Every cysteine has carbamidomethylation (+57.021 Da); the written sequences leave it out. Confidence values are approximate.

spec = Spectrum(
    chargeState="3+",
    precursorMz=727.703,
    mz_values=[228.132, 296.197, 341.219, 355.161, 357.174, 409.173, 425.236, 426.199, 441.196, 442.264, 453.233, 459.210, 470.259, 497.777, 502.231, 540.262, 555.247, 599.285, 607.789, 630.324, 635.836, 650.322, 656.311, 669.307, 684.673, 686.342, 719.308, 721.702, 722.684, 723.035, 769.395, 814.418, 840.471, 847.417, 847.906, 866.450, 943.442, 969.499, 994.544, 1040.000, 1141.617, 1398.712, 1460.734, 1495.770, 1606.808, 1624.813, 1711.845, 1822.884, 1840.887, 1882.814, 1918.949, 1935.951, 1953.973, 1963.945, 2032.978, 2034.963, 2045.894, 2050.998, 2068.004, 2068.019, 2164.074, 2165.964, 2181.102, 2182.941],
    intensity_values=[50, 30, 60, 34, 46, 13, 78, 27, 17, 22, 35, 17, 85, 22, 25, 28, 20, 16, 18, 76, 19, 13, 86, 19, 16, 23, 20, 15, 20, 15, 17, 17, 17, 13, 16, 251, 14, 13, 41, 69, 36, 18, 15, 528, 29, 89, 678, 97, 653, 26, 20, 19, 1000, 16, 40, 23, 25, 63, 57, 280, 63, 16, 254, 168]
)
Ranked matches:
#1 INLESEPQEFKPIGTAHN[Deamidated]R (prob. 0.95)
Mods: deamidation on N18
Monoisotopic mass: 2180.0862 Da
Bonds covered: 14 of 18
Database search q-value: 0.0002
Measured neutral mass: 2180.087 Da
What each peak is: 599.285 y5+; 656.311 y6+ +G; 769.395 y7+ +I; 866.450 y8+ +P; 994.544 y9+ +K; 497.777 y9++; 1141.617 y10+ +F; 635.836 y11++ +E; 1398.712 y12+ +Q; 1495.770 y13+ +P; 1624.813 y14+ +E; 1711.845 y15+ +S; 1840.887 y16+ +E; 1953.973 y17+ +L; 2068.004 y18+ +N; 228.132 b2+ +IN; 341.219 b3+ +L; 470.259 b4+ +E; 686.342 b6+ +SE; 1606.808 y14-H2O+; 847.417 y15-H2O++; 847.906 y15-NH3++; 1822.884 y16-H2O+; 1935.951 y17-H2O+; 2050.998 y18-NH3+; 453.233 b4-NH3+; 540.262 b5-NH3+; 669.307 b6-NH3+; 442.264 a4+; 721.702 p-H2O+++; 2181.102 p+; 355.161 int EPQ; 459.210 int LESE; 502.231 int PQEF; 630.324 int PQEFK

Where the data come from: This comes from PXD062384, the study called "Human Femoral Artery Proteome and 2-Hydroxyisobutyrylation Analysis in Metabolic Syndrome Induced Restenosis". The sample was sourced from Homo sapiens. Cleavage enzyme: trypsin. Acquired on timsTOF Pro. Fragments with a clear isotope pattern were recalculated as singly charged ions.